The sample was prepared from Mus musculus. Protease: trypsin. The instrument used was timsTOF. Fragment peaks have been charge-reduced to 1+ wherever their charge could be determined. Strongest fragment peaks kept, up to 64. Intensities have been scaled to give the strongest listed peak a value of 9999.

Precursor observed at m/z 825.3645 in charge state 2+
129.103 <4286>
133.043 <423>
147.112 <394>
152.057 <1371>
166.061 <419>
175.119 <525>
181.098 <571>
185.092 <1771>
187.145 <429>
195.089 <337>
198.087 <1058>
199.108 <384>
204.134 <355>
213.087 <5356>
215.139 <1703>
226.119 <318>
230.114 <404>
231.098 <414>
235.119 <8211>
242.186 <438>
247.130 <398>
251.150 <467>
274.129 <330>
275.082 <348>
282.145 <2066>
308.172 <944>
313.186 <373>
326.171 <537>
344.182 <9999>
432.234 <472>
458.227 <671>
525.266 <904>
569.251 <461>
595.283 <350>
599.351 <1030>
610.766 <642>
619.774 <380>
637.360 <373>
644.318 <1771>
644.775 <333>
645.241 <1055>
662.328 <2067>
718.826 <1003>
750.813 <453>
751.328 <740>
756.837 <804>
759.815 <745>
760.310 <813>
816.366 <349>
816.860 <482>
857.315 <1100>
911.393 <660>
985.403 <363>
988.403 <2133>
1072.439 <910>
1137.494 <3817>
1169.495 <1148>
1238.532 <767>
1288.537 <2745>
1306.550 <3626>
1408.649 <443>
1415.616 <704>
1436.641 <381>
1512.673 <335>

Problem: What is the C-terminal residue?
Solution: L/I, leucine or isoleucine.

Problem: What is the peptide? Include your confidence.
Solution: HPSKPDPSGEC[Carbamidomethyl]NPDL (near certain, 99%)

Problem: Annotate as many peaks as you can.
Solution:
247.130	y2
344.182	y3
458.227	y4
988.403	y9
1415.616	y13
1512.673	y14
756.837	y14++
235.119	b2
662.328	b6
1306.550	b12
759.815	b14++
326.171	y3-H2O
432.234	b4-H2O
644.318	b6-H2O
1288.537	b12-H2O
644.775	b12-H2O++
750.813	b14-H2O++
816.366	parent-H2O++
816.860	parent-NH3++
185.092	int PS
213.087	int PD
275.082	int C[Carbamidomethyl]N
313.186	int PSK
525.266	int PSKPD
133.043	immonium C(cam)

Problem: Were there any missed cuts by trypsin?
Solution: Missed sites: 0.

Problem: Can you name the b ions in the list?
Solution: b2, b6, b12 and b14.

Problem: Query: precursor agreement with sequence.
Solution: Calc. m/z 825.3648, error -0.4 ppm.